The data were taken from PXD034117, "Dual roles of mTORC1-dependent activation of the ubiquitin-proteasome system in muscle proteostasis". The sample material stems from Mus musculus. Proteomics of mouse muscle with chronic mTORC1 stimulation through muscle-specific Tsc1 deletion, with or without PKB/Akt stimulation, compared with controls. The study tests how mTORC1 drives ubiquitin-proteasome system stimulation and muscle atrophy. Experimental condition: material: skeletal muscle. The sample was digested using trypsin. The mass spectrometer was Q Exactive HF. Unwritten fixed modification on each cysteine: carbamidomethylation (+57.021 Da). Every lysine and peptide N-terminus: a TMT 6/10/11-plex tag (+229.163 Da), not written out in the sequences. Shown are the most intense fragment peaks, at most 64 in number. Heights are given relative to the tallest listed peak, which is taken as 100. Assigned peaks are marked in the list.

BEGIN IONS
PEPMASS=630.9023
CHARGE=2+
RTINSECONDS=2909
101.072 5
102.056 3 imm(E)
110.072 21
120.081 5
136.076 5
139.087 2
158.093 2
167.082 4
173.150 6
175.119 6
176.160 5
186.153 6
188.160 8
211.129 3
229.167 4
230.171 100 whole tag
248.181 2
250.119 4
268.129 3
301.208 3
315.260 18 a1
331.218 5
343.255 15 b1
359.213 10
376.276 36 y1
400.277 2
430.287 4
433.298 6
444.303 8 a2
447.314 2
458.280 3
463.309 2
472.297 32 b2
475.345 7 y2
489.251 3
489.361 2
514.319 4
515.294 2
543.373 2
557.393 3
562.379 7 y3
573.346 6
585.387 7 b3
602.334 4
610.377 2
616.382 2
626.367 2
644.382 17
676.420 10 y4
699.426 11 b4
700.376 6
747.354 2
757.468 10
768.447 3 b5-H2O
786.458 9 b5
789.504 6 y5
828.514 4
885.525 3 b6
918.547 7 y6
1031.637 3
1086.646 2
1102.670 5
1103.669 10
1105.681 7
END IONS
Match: IELNSVK
Assignment confidence: secure, 99%
Next best: n/a
Modified residues: only the fixed ones
Elemental formula: C51[13C]8H103N11[15N]2O16
Theoretical neutral mass: 1259.7855 Da
Error: +3.6 ppm
Intensity explained: 56%
Backbone bonds with an ion: 6 of 6
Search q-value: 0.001
Source protein: Early endosome antigen 1 (Eea1, Q8BL66)
Residues: 931-937
Precursor neutral mass: 1259.790 Da